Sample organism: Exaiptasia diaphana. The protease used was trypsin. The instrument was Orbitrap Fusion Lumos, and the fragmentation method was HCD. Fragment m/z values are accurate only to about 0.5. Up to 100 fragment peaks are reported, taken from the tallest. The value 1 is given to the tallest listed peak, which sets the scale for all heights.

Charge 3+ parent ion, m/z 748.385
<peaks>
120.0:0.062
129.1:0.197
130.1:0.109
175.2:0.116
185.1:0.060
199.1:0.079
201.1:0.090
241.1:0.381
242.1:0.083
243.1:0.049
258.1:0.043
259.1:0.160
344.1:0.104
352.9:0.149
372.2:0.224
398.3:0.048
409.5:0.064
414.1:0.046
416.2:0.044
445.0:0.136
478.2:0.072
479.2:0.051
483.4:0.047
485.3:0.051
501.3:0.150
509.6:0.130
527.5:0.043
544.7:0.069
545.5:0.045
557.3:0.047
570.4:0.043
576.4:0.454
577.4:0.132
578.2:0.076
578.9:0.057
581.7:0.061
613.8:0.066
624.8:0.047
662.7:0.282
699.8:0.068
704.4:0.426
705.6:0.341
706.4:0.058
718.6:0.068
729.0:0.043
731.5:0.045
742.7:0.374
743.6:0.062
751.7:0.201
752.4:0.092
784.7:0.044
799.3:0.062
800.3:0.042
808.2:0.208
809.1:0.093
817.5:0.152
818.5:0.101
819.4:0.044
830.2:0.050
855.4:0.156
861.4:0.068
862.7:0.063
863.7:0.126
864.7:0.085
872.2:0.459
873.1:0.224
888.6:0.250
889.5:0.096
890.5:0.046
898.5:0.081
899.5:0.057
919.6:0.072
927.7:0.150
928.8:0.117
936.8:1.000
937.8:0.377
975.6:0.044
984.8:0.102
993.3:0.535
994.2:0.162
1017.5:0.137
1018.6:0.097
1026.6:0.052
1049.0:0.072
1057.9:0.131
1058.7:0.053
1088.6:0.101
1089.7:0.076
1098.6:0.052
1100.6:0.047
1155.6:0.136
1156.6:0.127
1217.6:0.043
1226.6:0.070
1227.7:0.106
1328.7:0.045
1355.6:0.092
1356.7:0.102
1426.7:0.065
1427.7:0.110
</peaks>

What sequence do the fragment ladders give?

With a charge of 3+, the precursor at m/z 748.385 amounts to 2242.133 Da as a neutral molecule.

Series: y; read from: C-terminus; start: water plus a proton (19.018):
y1 175.2: +156.2 = R
y3 416.2: +241.0 = tentatively K/Q + L/I, order unknown
y4 576.4: +160.2 = C(+57.02)
y5 704.4: +128.0 = K/Q
y6 817.5: +113.1 = L/I
y7 888.6: +71.1 = A
y8 1017.5: +128.9 = E
y9 1088.6: +71.1 = A
y10 1217.6: +129.0 = E
Going from the last y ion to the whole peptide (MH+): 1025.5 = residues not identified by this step

We read the b series from the N-terminus, starting from a proton (1.007):
b2 259.1: +258.1 = possibly E + E
b3 372.2: +113.1 = L/I
b4 501.3: +129.1 = E
b(n) 898.5: +397.2 = residues not identified by this step
b(n) 1026.6: +128.1 = K/Q
b(n) 1155.6: +129.0 = E
b(n) 1226.6: +71.0 = A
b(n) 1355.6: +129.0 = E
b(n) 1426.7: +71.1 = A

Reading, N- to C-terminus: (258.1 Da)LE(397.2 Da)(K/Q)EAEAL(K/Q)C[Carbamidomethyl](241.0 Da)R (unresolved stretches are given as masses). Each L may be isoleucine.

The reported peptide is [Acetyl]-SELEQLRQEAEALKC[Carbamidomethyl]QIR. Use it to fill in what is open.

Gap 258.1 -> [Acetyl]-SE (258.085)
Gap 397.2 -> QLR (397.244)
Gap 241.0 -> QI (241.143)
Its calculated mass is 2242.138 Da, and the precursor gives 2242.133.

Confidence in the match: firm
Identified fragments:
y1: 175.2
y3: 416.2
y4: 576.4
y5: 704.4
y5^2: 352.9
y6: 817.5
y7: 888.6
y7^2: 445.0
y8: 1017.5
y9: 1088.6
y10: 1217.6
y12^2: 751.7
y13^2: 808.2
y14^2: 872.2
y15^2: 936.8
y16^2: 993.3
y16^3: 662.7
y17^2: 1057.9
b2: 259.1
b3: 372.2
b4: 501.3
b7: 898.5
b8: 1026.6
b9: 1155.6
b10: 1226.6
b10^2: 613.8
b11: 1355.6
b12: 1426.7
y3-18: 398.3
y11-17: 1328.7
y15-18^2: 927.7
b2-18: 241.1
a3: 344.1
precursor-18^3: 742.7
y4+i: 577.4
y6+i: 818.5
y7+i: 889.5
b7+i: 899.5
y8+i: 1018.6
y9+i: 1089.7